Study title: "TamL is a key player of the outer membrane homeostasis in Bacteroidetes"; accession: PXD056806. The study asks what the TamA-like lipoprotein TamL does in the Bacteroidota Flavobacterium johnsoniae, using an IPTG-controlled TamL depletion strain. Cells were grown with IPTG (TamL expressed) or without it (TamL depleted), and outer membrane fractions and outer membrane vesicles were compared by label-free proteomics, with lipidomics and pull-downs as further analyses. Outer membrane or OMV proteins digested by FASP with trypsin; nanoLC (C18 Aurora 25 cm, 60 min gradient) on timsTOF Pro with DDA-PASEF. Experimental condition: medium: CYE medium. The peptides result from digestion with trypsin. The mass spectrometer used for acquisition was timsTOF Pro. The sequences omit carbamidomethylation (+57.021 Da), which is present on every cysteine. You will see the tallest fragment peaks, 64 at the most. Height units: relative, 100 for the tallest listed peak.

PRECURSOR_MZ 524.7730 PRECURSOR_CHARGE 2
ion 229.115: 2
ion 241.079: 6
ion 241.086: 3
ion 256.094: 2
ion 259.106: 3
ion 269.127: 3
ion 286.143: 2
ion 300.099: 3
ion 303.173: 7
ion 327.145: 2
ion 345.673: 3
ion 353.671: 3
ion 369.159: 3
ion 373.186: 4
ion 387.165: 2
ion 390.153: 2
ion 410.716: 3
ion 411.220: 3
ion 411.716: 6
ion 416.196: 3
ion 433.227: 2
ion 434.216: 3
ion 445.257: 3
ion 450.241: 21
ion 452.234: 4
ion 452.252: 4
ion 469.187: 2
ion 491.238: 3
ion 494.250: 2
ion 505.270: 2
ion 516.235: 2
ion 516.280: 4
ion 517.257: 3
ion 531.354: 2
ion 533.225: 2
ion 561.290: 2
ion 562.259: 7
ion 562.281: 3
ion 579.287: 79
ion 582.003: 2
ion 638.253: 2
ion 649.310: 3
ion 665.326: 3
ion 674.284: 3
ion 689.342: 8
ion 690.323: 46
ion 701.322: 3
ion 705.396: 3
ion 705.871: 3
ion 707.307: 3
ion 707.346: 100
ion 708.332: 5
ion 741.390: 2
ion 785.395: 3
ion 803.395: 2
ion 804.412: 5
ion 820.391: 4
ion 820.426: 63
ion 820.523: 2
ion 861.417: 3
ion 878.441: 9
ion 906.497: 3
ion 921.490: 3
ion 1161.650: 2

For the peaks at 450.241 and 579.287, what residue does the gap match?
The observed gap, 129.046, agrees with the residue mass of glutamate (E), 129.043.

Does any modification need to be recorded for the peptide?
No modifications to list.

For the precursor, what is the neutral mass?
Evaluating 2 × (m/z − 1.00728) gives 1047.531 Da.

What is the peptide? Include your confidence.
EVIQEFQR (99%)

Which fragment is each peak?
y5 (707.346) | y4 (579.287) | y6 (820.426) | y5-NH3 (690.323) | y3 (450.241) | y5-H2O (689.342) | y2 (303.173) | y4-NH3 (562.259) | b4-H2O (452.252) | y6²⁺ (410.716) | b2 (229.115) | y3-NH3 (433.227) | y6-NH3 (803.395)

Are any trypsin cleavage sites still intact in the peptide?
Zero.

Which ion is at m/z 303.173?
The ion y2 gives the peak at m/z 303.173; it corresponds to the last 2 residues (QR), charge 1+.

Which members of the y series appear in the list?
y2, y3, y4, y5 and y6.